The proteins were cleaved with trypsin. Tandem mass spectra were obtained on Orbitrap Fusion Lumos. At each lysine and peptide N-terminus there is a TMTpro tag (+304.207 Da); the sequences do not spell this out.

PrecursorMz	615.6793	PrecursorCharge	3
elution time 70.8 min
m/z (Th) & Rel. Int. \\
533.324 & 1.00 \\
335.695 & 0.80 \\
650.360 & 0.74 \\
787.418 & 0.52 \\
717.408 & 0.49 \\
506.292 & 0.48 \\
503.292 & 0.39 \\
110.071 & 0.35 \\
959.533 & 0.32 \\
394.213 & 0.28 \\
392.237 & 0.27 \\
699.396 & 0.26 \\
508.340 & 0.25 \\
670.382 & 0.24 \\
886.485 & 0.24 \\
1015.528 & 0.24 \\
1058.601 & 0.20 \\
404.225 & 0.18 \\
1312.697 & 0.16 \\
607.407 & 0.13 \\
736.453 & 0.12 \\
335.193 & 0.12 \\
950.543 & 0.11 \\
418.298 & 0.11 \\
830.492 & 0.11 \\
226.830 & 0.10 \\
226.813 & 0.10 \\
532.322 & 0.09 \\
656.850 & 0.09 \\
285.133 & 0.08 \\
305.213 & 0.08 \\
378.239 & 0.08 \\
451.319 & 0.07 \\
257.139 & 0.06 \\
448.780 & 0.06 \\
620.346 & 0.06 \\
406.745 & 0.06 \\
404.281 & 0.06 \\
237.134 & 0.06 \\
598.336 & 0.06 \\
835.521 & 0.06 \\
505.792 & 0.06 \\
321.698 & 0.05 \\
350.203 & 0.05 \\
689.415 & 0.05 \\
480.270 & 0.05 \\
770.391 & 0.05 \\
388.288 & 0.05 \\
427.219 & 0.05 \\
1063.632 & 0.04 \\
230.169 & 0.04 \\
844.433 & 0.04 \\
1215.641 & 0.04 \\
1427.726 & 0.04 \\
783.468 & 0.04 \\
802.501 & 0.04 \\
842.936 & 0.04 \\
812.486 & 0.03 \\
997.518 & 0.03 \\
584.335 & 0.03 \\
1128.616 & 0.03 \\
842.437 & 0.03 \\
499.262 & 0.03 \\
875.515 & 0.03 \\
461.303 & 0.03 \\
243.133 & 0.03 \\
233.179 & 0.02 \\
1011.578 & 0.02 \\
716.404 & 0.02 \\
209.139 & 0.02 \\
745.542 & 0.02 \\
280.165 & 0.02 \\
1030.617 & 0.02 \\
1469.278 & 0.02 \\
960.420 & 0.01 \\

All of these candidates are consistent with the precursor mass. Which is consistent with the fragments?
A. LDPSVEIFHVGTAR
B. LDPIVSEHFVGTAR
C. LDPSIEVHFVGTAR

C, namely LDPSIEVHFVGTAR.

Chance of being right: 0.99
Labelled peaks: 404.225 is y4, 503.292 is y5, 650.360 is y6, 787.418 is y7, 394.213 is y7²⁺, 886.485 is y8, 1015.528 is y9, 1128.616 is y10, 1215.641 is y11, 1312.697 is y12, 656.850 is y12²⁺, 1427.726 is y13, 418.298 is b1, 533.324 is b2, 717.408 is b4, 830.492 is b5, 959.533 is b6, 1058.601 is b7, 598.336 is b8²⁺, 770.391 is y7-NH3, 997.518 is y9-H2O, 499.262 is y9-H2O²⁺, 699.396 is b4-H2O, 812.486 is b5-H2O, 689.415 is a4, 802.501 is a5, 209.139 is internal VH-CO, 237.134 is internal VH, 243.133 is internal IE, 257.139 is internal HF-CO, 285.133 is internal HF, 427.219 is internal PSIE, 110.071 is immonium H, 305.213 is tag ion